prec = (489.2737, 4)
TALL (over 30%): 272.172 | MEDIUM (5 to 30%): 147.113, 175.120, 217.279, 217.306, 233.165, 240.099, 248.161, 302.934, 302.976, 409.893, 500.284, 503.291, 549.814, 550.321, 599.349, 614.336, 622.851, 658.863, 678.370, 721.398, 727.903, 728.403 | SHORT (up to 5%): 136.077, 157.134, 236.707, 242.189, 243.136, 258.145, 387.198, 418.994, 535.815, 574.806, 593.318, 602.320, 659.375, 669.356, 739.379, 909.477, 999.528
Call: IKDKADRATVEQVLDPR
Confidence: almost certain
Precursor error: +0.7 ppm; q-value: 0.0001; Measured neutral mass: 1953.066 Da; Residues the ladder does not order: I1-K2, D3-V10
Peak assignments:
* 175.120 = y1
* 242.189 = b2
* 272.172 = y2
* 387.198 = y3
* 409.893 = b11+++
* 500.284 = y4
* 549.814 = b10++
* 550.321 = b10++ M+1
* 599.349 = y5
* 614.336 = b11++
* 669.356 = b12-H2O++
* 678.370 = b12++
* 727.903 = b13++
* 728.403 = b13++ M+1

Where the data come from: Species: Homo sapiens. Conditions of this sample: strain: HEK293; material: cells; extract: FLAG immunoprecipitation. Enzymatic digestion was performed using trypsin. Note that the data were acquired on Q Exactive HF with HCD fragmentation.